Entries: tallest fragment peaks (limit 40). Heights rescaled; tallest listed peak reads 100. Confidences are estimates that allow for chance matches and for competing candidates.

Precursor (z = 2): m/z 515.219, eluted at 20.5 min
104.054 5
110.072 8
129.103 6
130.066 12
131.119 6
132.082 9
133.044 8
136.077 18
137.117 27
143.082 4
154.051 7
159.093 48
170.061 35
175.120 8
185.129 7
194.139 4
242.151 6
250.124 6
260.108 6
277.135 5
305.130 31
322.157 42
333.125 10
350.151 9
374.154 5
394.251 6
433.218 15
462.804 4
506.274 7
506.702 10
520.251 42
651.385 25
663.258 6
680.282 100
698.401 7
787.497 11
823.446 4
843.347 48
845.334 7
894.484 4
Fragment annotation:
y1 +R 175.120
y4 +GSN 433.218
y5 +S 520.251
y6 +C[Carbamidomethyl] 680.282
y7 +Y 843.347
b2 +WY 350.151
y6-NH3 663.258
a2 322.157
prec-NH3²⁺ 506.702
C(cam) immonium 133.044
Y immonium 136.077
W immonium 159.093
Leading candidate: WYC[Carbamidomethyl]SGSNR [99%]
Modified residues: carbamidomethylation on C3; Monoisotopic mass: 1028.4134 Da; Protein's organism: Homo sapiens; Neutral mass: 1028.423 Da

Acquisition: Sample species: Homo sapiens. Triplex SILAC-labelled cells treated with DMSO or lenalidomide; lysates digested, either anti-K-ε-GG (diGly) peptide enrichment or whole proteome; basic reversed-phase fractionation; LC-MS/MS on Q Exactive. The enzyme used for digestion was trypsin. Fragmentation technique: HCD.